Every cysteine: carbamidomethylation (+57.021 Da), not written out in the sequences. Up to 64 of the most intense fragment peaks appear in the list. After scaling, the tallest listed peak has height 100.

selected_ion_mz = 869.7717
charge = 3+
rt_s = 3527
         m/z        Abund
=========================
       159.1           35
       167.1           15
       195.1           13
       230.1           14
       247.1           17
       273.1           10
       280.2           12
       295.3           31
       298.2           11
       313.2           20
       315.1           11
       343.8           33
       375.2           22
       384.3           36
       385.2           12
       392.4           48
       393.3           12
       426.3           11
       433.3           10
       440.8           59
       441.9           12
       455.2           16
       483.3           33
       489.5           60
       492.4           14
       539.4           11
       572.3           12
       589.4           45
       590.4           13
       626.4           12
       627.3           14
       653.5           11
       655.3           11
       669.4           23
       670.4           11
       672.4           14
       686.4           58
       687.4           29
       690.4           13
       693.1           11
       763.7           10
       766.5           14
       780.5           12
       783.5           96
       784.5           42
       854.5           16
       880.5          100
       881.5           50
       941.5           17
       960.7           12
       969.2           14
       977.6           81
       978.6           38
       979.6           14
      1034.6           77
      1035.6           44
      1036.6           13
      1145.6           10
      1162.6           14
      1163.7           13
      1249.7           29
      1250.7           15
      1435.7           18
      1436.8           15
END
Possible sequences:
* YTQPSLPSQAVWSQGPPPPPPYGR: confident, 99%
Modifications: none; Matched intensity: 73%; Bond coverage: 11 of 23; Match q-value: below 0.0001; From protein: Atrophin-1 (Atn1, O35126); Protein positions: 426-449; Residues whose order the peaks leave open: Y1-L6, P7-V11, P21-R24
Marked peaks:
880.5,y8
783.5,y7
977.6,y9
1034.6,y10
489.5,y9^2
440.8,y8^2
686.4,y6
881.5,y8 iso1
392.4,y7^2
589.4,y5
1035.6,y10 iso1
784.5,y7 iso1
978.6,y9 iso1
159.1,W immonium
343.8,y6^2
295.3,y5^2
687.4,y6 iso1
1249.7,y12
669.4,y6-NH3
375.2,b3-H2O
1435.7,y13
247.1,b2-H2O or y4^2
1436.8,y13 iso1
1250.7,y12 iso1
492.4,y4
766.5,y7-NH3
672.4,b6-H2O
1162.6,y11
590.4,y5 iso1
690.4,b6
572.3,y5-NH3
670.4,y6-NH3 iso1
1145.6,y11-NH3

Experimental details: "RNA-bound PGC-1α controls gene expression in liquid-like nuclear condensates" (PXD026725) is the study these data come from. organism=Mus musculus. The proteins had been digested by trypsin. Fragments were measured at unit resolution, so match them within 0.5 m/z.